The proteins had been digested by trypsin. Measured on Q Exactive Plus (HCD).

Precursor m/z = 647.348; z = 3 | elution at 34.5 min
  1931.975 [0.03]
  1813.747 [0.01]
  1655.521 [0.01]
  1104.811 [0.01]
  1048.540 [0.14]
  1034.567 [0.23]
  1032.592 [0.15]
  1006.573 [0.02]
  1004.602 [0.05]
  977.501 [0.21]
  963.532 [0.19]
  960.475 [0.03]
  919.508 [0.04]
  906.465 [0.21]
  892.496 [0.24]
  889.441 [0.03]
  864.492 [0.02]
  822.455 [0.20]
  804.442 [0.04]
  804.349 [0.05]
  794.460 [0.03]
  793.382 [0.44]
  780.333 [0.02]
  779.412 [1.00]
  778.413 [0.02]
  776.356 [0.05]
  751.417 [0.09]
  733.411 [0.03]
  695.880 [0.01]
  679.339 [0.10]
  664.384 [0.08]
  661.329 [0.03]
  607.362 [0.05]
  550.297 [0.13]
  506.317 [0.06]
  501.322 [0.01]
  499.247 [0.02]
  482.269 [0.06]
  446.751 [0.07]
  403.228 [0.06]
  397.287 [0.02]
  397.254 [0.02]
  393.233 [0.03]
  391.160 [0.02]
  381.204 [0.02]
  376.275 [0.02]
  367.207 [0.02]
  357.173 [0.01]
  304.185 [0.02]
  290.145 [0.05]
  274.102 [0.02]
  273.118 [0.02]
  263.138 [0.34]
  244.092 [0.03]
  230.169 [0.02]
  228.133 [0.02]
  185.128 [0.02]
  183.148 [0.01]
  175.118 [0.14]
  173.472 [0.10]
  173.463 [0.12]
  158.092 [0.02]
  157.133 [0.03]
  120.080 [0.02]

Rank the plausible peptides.
#1 (tmt)-YLTGDIAAINEFIDR 0.99

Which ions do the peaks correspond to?
* 175.118 = y1
* 290.145 = y2
* 403.228 = y3
* 550.297 = y4
* 679.339 = y5
* 793.382 = y6
* 906.465 = y7
* 977.501 = y8
* 1048.540 = y9
* 393.233 = b1
* 506.317 = b2
* 607.362 = b3
* 664.384 = b4
* 779.412 = b5
* 892.496 = b6
* 963.532 = b7
* 1034.567 = b8
* 158.092 = y1-NH3
* 273.118 = y2-NH3
* 661.329 = y5-H2O
* 776.356 = y6-NH3
* 889.441 = y7-NH3
* 960.475 = y8-NH3
* 751.417 = a5
* 1006.573 = a8
* 157.133 = internal-IA-CO
* 185.128 = internal-IA
* 228.133 = internal-IN
* 244.092 = internal-NE
* 274.102 = internal-TGD
* 357.173 = internal-INE
* 391.160 = internal-NEF
* 120.080 = immonium F
* 230.169 = cleaved tag